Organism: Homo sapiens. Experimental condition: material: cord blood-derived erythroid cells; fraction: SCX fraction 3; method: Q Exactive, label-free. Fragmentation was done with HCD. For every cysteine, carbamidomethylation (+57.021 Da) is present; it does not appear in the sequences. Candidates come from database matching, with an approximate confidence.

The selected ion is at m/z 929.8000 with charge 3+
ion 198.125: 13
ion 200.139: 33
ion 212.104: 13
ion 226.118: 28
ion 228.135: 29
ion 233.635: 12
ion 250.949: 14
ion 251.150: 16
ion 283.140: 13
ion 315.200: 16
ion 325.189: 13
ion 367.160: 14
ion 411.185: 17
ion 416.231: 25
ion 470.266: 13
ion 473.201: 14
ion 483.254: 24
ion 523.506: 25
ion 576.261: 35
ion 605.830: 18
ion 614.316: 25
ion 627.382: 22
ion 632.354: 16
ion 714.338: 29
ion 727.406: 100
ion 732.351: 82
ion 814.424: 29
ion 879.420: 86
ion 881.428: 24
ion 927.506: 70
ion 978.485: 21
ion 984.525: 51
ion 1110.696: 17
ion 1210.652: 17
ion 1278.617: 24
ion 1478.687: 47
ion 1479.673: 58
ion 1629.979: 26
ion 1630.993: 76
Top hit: KEEQVISLGPQVAEGENVFGVCHIF at M+1 (0.90)
Mods: only the fixed ones
Chemical formula: C124H192N32O39S
Explained intensity: 63%
Backbone bonds with an ion: 12 of 24
Measured neutral mass: 2786.378 Da (M+1 peak)
Residues whose order the peaks leave open: K1-V5, P10-V12, A13-E14, G15-N17, G20-V21, H23-F25
Explained peaks: [(416.231, "y3+"), (576.261, "y4+"), (732.351, "y6+"), (879.420, "y7+"), (978.485, "y8+"), (1278.617, "y11+"), (1478.687, "y13+"), (614.316, "b5+"), (727.406, "b6+"), (814.424, "b7+"), (927.506, "b8+"), (984.525, "b9+"), (198.125, "int PQ-CO"), (200.139, "int QV-CO"), (226.118, "int PQ"), (228.135, "int QV"), (251.150, "int HI"), (283.140, "int GPQ"), (325.189, "int PQV"), (411.185, "int CHI")]